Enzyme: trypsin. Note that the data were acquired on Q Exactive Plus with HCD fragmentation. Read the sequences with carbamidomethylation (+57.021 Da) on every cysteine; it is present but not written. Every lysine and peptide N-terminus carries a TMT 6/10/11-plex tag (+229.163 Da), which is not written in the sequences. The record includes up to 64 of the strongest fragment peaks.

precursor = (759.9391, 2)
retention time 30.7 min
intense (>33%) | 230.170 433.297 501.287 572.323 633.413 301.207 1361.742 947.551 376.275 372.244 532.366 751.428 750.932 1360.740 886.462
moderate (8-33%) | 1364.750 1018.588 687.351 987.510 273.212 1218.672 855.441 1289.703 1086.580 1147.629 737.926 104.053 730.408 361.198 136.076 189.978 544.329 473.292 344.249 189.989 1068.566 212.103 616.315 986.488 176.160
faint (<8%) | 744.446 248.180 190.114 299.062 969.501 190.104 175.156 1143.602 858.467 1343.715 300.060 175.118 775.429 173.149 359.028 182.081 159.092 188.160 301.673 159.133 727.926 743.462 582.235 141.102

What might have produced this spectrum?
AAEAWQTVGK 99%

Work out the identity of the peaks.
376.275 y1; 433.297 y2; 532.366 y3; 633.413 y4; 947.551 y6; 1018.588 y7; 1147.629 y8; 1218.672 y9; 301.207 b1; 372.244 b2; 501.287 b3; 572.323 b4; 886.462 b6; 987.510 b7; 1086.580 b8; 1143.602 b9; 743.462 y5-H2O; 744.446 y5-NH3; 969.501 b7-H2O; 1068.566 b8-H2O; 273.212 a1; 344.249 a2; 473.292 a3; 544.329 a4; 858.467 a6; 750.932 p-H2O++; 751.428 p-NH3++; 159.092 W immonium; 230.170 intact tag